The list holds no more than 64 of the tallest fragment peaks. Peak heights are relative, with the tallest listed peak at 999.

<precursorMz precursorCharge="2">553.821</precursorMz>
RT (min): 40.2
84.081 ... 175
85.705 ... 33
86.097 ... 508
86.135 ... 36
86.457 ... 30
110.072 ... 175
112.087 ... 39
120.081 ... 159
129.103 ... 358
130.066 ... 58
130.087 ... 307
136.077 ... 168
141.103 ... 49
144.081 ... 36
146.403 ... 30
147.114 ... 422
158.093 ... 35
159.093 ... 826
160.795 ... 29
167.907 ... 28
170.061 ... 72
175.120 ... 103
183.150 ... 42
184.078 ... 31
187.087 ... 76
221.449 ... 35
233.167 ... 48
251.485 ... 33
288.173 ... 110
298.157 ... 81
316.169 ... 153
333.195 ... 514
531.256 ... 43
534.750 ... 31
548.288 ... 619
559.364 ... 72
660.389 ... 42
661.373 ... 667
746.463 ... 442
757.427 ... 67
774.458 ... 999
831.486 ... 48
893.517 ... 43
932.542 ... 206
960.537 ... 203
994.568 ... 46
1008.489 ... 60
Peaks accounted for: {"147.114": "y1", "333.195": "y2", "559.364": "y4", "548.288": "b4", "661.373": "b5", "774.458": "b6", "960.537": "b7", "129.103": "y1-H2O", "130.087": "y1-NH3", "316.169": "y2-NH3", "531.256": "b4-NH3", "757.427": "b6-NH3", "746.463": "a6", "932.542": "a7", "84.081": "Imm-K-NH3", "86.097": "Imm-L/I", "112.087": "Imm-R-NH3", "136.077": "Imm-Y", "159.093": "Imm-W"}
Match: RLYDLIWK
How sure: 95%
Runners-up: nothing close
Modifications: none
Theoretical neutral mass: 1105.6284 Da
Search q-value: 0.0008
Taxon: Prevotella intermedia
Precursor neutral mass: 1105.627 Da
Residues whose order the peaks leave open: R1-D4

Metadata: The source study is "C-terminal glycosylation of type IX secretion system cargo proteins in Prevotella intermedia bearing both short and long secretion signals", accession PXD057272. Species of origin: Prevotella intermedia ATCC 25611 = DSM 20706. Experimental condition: strain: ATCC 25611; medium: brain-heart infusion and tryptic soy broth with hemin, vitamin K and cysteine; time: 24 h growth. Digest: trypsin. What were the spectra measured on? Orbitrap Fusion Lumos.